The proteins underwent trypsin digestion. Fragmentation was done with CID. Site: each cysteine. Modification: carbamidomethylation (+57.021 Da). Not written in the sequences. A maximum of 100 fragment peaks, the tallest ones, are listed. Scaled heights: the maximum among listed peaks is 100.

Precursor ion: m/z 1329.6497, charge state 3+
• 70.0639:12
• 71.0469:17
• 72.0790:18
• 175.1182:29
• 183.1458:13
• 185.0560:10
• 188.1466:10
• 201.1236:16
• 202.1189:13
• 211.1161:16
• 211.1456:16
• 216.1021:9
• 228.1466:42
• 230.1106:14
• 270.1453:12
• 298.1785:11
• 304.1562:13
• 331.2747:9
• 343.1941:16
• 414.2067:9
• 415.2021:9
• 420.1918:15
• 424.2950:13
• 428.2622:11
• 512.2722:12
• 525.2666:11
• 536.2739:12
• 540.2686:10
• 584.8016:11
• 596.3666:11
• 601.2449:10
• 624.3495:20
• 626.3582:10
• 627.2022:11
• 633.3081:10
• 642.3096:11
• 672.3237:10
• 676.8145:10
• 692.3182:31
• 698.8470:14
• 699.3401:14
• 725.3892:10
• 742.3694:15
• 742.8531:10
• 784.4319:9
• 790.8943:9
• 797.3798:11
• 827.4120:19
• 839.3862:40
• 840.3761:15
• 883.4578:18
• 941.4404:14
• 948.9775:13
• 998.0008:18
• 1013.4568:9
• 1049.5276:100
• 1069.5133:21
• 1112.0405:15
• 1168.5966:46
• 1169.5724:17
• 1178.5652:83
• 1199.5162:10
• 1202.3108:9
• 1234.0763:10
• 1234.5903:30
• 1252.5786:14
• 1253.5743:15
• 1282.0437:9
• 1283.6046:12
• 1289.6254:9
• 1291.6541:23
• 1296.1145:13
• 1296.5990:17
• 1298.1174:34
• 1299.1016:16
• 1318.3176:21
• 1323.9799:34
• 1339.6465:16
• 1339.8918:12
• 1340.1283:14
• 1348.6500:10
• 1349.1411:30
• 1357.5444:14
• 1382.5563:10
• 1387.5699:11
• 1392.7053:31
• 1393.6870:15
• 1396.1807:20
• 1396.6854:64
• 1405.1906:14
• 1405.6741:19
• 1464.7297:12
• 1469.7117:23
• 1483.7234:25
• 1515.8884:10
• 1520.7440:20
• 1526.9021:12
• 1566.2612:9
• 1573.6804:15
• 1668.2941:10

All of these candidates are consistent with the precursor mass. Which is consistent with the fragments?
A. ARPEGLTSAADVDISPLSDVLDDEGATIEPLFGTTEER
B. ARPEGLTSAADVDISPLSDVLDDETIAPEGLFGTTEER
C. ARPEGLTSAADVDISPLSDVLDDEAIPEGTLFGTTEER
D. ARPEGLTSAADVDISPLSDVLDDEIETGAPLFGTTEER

A. Matched b and y ions stand at 34 for A, 25 for B, 25 for C and 29 for D.

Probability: 0.99
Assignments: [(70.0639, "Imm-P"), (72.0790, "Imm-V"), (175.1182, "y1"), (201.1236, "IS internal"), (211.1161, "b2-NH3"), (228.1466, "b2"), (230.1106, "SAA internal"), (304.1562, "y2"), (343.1941, "GATI internal"), (420.1918, "y7++"), (512.2722, "PLSDV internal"), (525.2666, "y9++"), (584.8016, "b12++"), (624.3495, "b6"), (633.3081, "b13-H2O++"), (642.3096, "b13++"), (692.3182, "y6"), (698.8470, "b14++"), (725.3892, "b7"), (742.3694, "b15++"), (790.8943, "b16++"), (839.3862, "y7"), (883.4578, "b9"), (998.0008, "b20++"), (1049.5276, "y9"), (1069.5133, "b11"), (1112.0405, "b22++"), (1168.5966, "b12"), (1169.5724, "b23++"), (1178.5652, "y10"), (1234.0763, "b24++"), (1283.6046, "b13"), (1289.6254, "b26-NH3++"), (1291.6541, "y11"), (1296.1145, "y24++"), (1298.1174, "b26++"), (1323.9799, "precursor-NH3+++"), (1339.6465, "b27-H2O++"), (1340.1283, "b27-NH3++"), (1348.6500, "b27++"), (1349.1411, "b27++ iso1"), (1392.7053, "y12"), (1396.1807, "b28-H2O++"), (1396.6854, "b14"), (1405.1906, "b28++"), (1469.7117, "b29++"), (1483.7234, "b15"), (1520.7440, "y14"), (1566.2612, "b31-NH3++"), (1668.2941, "b33-NH3++")]